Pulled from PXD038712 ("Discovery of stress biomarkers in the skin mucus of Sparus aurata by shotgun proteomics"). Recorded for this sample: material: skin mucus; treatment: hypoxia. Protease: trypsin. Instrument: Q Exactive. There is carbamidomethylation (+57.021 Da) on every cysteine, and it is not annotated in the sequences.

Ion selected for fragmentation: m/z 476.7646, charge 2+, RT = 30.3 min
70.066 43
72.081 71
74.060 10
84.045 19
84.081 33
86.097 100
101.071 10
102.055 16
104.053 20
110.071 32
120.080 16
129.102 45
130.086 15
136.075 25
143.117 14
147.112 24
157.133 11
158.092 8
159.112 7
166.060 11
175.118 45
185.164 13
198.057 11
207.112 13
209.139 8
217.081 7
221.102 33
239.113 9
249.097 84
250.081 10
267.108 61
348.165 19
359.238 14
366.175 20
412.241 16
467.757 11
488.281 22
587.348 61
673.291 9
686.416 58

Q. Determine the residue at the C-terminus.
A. R = arginine.

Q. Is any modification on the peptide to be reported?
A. None to report.

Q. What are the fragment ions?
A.
y1: 175.12
y3: 359.24
y4: 488.28
y5: 587.35
y6: 686.42
y7++: 412.24
b2: 267.11
b3: 366.18
y1-NH3: 158.09
b2-H2O: 249.10
b3-H2O: 348.17
a1: 102.06
a2: 239.11
precursor-H2O++: 467.76
imm. V: 72.08
imm. E-H2O: 84.05
imm. L/I: 86.10
imm. H: 110.07

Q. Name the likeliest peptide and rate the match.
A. {"EHVVEALR": "99%"}